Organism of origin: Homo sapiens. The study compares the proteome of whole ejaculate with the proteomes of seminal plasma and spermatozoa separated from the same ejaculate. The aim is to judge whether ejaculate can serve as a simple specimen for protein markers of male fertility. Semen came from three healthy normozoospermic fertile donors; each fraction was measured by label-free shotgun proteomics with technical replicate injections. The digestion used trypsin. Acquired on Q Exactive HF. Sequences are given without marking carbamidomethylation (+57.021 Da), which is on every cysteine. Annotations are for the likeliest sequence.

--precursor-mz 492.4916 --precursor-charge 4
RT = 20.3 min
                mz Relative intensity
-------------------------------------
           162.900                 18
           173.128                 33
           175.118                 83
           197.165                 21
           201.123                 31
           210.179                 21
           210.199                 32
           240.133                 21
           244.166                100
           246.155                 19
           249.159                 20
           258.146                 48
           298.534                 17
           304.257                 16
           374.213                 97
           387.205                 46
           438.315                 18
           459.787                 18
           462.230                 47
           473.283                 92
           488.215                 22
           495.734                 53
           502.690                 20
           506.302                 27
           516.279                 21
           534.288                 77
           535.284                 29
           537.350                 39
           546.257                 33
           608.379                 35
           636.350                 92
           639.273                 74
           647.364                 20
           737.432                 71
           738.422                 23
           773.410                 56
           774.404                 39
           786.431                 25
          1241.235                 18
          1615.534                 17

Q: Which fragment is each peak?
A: y1 = 175.118; b2-H2O = 240.133; y2 = 246.155; b2 = 258.146; y4 = 374.213; y7++ = 387.205; y5 = 473.283; y9++ = 495.734; b4-H2O = 516.279; b4 = 534.288; y10++ = 546.257; y6 = 636.350; b5 = 647.364; y7 = 773.410

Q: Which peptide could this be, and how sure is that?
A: KEYILNDTGCHYVGAAR (high)

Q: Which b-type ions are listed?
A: b2, b4 and b5.